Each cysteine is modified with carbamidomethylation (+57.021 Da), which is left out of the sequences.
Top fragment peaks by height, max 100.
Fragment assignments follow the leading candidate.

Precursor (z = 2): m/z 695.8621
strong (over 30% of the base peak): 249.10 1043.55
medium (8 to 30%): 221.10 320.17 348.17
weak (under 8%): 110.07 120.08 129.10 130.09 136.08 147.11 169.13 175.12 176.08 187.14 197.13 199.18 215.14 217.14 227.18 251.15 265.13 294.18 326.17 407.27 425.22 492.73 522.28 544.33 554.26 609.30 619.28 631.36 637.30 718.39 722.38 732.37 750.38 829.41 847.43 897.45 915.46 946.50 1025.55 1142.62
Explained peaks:
- y1 +K, 147.11
- y2 +F, 294.18
- y3 +L, 407.27
- y5 +SH, 631.36
- y6 +S, 718.39
- y7 +E, 847.43
- y8 +V, 946.50
- y9 +P, 1043.55
- y9++, 522.28
- y10 +V, 1142.62
- b2 +(pyro)-QH, 249.10
- b3 +V, 348.17
- b9++, 492.73
- y1-H2O, 129.10
- y1-NH3, 130.09
- y9-H2O, 1025.55
- a2, 221.10
- a3, 320.17
- int VP-CO, 169.13
- int VP, 197.13
- int HL, 251.15
- int PVE, 326.17
- int SSHL, 425.22
- int PVESSH, 637.30
- imm. H, 110.07
- imm. F, 120.08
Best match: (pyro)-QHVPVESSHLFK [high]
Modified residues: cyclisation to pyroglutamate on the N-terminus
Elemental formula: C64H95N17O18
Intensity explained: 86%
Bonds covered: 9 of 11
Protein: Arylacetamide deacetylase (AADAC, P22760)
Residues: 268-279
Precursor neutral mass: 1389.710 Da
Stretches of unproven order: Q1-H2, S8-H9

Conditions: Sample source (organism): Homo sapiens. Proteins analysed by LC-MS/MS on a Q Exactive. Recorded for this sample: method: Q Exactive, LC-MS/MS. Digest: trypsin. Ion dissociation was performed by HCD.